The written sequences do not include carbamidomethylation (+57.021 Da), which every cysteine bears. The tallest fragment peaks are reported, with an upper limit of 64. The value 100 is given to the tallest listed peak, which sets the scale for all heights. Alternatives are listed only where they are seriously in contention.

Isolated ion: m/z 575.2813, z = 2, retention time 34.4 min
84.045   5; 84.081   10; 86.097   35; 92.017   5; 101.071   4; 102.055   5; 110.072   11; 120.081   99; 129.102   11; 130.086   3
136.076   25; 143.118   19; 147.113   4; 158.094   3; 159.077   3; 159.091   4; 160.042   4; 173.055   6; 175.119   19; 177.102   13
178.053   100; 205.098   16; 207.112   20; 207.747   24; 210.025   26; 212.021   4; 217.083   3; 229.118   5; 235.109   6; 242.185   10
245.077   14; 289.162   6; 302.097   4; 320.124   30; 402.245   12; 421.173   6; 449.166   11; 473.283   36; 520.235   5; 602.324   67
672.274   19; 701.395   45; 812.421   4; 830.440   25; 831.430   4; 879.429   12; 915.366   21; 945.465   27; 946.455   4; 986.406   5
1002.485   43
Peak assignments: 84.045 immonium E-H2O, 86.097 immonium L/I, 102.055 immonium E, 120.081 immonium F, 158.094 y(1)-NH3, 173.055 int GD, 175.119 y(1), 177.102 a(2), 205.098 b(2), 217.083 int DE-CO, 229.118 int EV, 245.077 int DE, 289.162 y(2), 302.097 int GDE, 320.124 b(3), 402.245 y(3), 421.173 a(4), 449.166 b(4), 473.283 y(4), 602.324 y(5), 701.395 y(6), 812.421 y(7)-H2O, 830.440 y(7), 945.465 y(8), 1002.485 y(9)
Proposed sequence: FGDEVEAINR
Confidence: 99%
Calculated monoisotopic mass: 1148.5462 Da; Error: +1.6 ppm; From protein: Nucleotidase (RAM_47130, A0A9R0UEG2); Taxon: Amycolatopsis mediterranei; Neutral mass: 1148.548 Da; Order not fixed by the main ion series: none

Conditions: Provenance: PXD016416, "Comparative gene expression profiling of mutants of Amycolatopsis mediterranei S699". The sample analysed here came from Amycolatopsis mediterranei S699. Sample conditions: material: cells. Peptides were produced with trypsin as the protease. Measured on Q Exactive.